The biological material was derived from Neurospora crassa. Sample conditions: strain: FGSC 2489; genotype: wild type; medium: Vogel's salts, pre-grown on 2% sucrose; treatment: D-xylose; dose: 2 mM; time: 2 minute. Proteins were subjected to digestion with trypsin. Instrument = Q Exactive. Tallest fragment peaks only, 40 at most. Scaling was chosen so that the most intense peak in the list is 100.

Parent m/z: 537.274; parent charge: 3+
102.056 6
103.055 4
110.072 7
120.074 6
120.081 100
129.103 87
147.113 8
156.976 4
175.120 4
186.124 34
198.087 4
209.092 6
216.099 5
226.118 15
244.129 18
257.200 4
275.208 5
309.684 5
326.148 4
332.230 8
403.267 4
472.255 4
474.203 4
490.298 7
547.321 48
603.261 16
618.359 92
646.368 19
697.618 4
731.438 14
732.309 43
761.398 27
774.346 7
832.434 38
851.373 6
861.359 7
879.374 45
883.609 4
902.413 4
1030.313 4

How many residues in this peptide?
15 residues long.

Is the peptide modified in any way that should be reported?
None.

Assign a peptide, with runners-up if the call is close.
KDETEEFIAGSAGKK
Posterior probability: 99%

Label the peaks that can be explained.
102.056 [immonium E]; 120.081 [immonium F]; 129.103 [y1-H2O]; 147.113 [y1]; 186.124 [int. GK]; 198.087 [int. AGS-H2O]; 216.099 [int. AGS]; 226.118 [b2-H2O]; 244.129 [b2]; 257.200 [y2-H2O]; 275.208 [y2]; 309.684 [y7 2+]; 332.230 [y3]; 403.267 [y4]; 490.298 [y5]; 547.321 [y6]; 603.261 [b5]; 618.359 [y7]; 731.438 [y8]; 732.309 [b6]; 861.359 [b7-H2O]; 879.374 [b7]